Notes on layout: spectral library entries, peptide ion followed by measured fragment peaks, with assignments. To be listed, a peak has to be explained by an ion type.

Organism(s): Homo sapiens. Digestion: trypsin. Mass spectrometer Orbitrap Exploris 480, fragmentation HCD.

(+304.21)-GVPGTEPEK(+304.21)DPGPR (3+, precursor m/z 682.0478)
{155.08, 3} [int(PG)]
{175.12, 10} [y1]
{255.14, 3} [y2-NH3]
{272.17, 4} [y2]
{305.21, 9} [intact tag]
{329.19, 2} [y3]
{362.23, 8} [b1]
{385.17, 3} [int(PGTE)]
{409.22, 7} [y4-NH3]
{426.24, 100} [y4]
{433.31, 5} [a2]
{461.30, 17} [b2]
{548.34, 3} [int(K(+304.21)D)]
{716.43, 2} [b5]
{774.43, 8} [int(PEK(+304.21)D)]
{792.42, 10} [y12(2+)]
{809.95, 24} [b10(2+)]
{845.47, 6} [b6]
{1199.67, 3} [y8]
{1583.83, 4} [y12]
Match confidence: high